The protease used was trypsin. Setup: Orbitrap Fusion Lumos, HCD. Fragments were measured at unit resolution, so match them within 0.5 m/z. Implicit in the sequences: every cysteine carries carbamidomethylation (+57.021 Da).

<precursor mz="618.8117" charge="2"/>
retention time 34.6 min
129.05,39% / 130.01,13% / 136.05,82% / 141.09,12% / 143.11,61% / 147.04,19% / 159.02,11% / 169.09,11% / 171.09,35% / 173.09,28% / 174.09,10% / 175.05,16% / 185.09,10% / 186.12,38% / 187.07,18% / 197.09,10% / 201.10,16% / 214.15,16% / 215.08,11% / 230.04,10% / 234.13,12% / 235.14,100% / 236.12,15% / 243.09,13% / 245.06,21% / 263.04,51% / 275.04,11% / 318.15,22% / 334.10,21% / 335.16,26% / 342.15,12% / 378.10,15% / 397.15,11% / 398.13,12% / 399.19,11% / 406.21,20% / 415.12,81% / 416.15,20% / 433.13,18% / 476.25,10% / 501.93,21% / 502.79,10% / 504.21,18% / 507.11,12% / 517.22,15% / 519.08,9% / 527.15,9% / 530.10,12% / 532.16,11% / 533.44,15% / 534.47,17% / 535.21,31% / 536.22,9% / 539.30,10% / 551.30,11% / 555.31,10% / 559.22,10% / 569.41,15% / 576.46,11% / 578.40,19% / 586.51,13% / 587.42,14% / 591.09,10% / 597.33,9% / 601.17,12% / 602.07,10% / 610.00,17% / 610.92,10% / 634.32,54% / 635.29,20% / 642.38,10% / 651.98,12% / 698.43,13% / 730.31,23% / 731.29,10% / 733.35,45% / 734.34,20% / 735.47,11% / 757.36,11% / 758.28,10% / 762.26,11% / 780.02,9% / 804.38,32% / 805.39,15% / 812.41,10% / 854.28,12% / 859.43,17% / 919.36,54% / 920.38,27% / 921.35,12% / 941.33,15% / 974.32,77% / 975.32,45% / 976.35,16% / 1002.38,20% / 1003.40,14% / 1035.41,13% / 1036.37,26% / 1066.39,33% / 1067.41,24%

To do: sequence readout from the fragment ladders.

Precursor m/z 618.8117 at 2+ works out to 1235.609 Da neutral mass.

y ladder, starting at 19.018 for water plus a proton, read from the C-terminus:
y1 147.04: +128.02 = K/Q
y2 234.13: +87.09 = S
y3 335.16: +101.03 = T
y4 406.21: +71.05 = A
y5 535.21: +129.00 = E
y6 634.32: +99.11 = V
y7 733.35: +99.03 = V
y8 804.38: +71.03 = A
y9 919.36: +114.98 = D
y10 1066.39: +147.03 = maybe F, or M(+15.99)
Remaining mass between the last y ion and MH+: 170.23 = a gap that could be A + V, or G + L/I

b-ion series, N-terminus onward, starting at 1.007 (a proton):
b2 171.09: +170.08 = a gap that could be A + V, or G + L/I
b4 433.13: +262.04 = a gap that could be D + F, or D + M(+15.99), or M + M, or V + Y
b5 504.21: +71.08 = A

From these steps alone: <gap 170.08><gap 147.03>DAVVEATS(K/Q).

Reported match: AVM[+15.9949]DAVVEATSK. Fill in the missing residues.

170.08 = AV (calculated 170.106)
147.03 = M[+15.9949] (calculated 147.035)
The peptide's calculated mass is 1235.607 Da.

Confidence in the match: confident, 99%
Labelled peaks: 415.12 (b4-H2O) | 143.11 (a2) | 919.36 (y9) | 634.32 (y6) | 733.35 (y7) | 129.05 (y1-H2O) | 171.09 (b2) | 1066.39 (y10) | 804.38 (y8) | 535.21 (y5) | 920.38 (y9 iso1) | 335.16 (y3) | 1067.41 (y10 iso1) | 318.15 (b3 or y3-NH3) | 734.34 (y7 iso1) | 416.15 (b4-H2O iso1) | 635.29 (y6 iso1) | 406.21 (y4) | 147.04 (y1) | 504.21 (b5) | 433.13 (b4) | 610.00 (p-H2O++) | 805.39 (y8 iso1) | 517.22 (y5-H2O) | 234.13 (y2) | 536.22 (y5 iso1)